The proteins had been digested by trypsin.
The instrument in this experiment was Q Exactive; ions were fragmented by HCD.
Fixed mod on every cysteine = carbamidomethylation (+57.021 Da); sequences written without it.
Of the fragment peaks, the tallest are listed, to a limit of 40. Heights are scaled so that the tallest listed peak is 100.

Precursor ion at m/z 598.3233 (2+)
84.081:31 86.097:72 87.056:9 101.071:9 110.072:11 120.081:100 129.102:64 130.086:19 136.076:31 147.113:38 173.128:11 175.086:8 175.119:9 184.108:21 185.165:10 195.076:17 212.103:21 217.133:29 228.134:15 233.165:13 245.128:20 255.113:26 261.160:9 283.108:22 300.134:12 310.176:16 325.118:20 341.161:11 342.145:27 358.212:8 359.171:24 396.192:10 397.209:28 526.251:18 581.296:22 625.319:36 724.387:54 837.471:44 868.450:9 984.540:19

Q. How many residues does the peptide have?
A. Its length is 10 residues.

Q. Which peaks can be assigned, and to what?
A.
- 84.081: K-NH3 immonium
- 86.097: L/I immonium
- 87.056: a1
- 120.081: F immonium
- 129.102: y1-H2O
- 130.086: y1-NH3
- 136.076: Y immonium
- 147.113: y1
- 184.108: a2
- 195.076: b2-NH3
- 212.103: b2
- 217.133: internal-PF-CO
- 233.165: internal-FL-CO
- 245.128: internal-PF
- 261.160: internal-FL
- 310.176: y2
- 341.161: b3-H2O
- 342.145: b3-NH3
- 358.212: internal-PFL
- 359.171: b3
- 397.209: y3
- 526.251: y4
- 625.319: y5
- 724.387: y6
- 837.471: y7
- 868.450: b8-H2O
- 984.540: y8

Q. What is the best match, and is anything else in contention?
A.
* NPFLVVESYK (prob. 99%)

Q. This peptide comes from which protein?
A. Anthranilate synthase component 1 (trpE, A3DDT0, Acetivibrio thermocellus), residues 66 to 75.

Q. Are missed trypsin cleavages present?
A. Zero.

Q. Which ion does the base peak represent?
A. m/z 120.081 is identified as F immonium, representing the immonium ion of phenylalanine.

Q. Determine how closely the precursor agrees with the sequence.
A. theoretical_mz=598.3215; error=+3.0 ppm.